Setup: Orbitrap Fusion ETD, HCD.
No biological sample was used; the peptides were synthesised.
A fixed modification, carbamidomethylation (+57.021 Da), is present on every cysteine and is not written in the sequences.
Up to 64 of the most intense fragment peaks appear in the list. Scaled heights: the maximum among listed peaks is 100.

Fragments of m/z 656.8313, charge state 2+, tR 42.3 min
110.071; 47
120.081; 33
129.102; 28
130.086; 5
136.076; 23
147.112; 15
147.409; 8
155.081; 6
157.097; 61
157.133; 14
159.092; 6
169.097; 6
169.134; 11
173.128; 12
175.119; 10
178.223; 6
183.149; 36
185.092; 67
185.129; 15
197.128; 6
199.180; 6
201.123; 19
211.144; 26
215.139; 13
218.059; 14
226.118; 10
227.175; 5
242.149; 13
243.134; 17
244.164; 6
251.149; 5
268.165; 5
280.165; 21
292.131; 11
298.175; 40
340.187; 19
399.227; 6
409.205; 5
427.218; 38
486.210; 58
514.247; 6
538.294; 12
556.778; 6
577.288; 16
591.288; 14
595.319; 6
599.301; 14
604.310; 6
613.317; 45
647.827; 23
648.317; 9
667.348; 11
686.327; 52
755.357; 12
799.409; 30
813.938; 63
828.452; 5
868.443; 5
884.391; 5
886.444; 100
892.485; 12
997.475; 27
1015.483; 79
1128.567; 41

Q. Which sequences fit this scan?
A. SPLESLSLHGCL
Reliability: 99%

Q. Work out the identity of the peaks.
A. 110.071 is immonium H, 157.097 is a2, 173.128 is internal SL-CO, 183.149 is internal PL-CO, 185.092 is b2, 201.123 is internal SL, 211.144 is internal PL, 215.139 is internal LE-CO, 218.059 is internal GC, 243.134 is internal LE, 251.149 is internal LH, 280.165 is b3-H2O, 292.131 is y2, 298.175 is b3, 340.187 is internal PLE, 399.227 is a4, 409.205 is b4-H2O, 427.218 is b4, 486.210 is y4, 514.247 is b5, 591.288 is b11 2+, 599.301 is y5, 604.310 is y11-H2O 2+, 613.317 is y11 2+, 647.827 is parent-H2O 2+, 648.317 is parent-NH3 2+, 686.327 is y6, 799.409 is y7, 868.443 is y8-H2O, 886.444 is y8, 997.475 is y9-H2O, 1015.483 is y9, 1128.567 is y10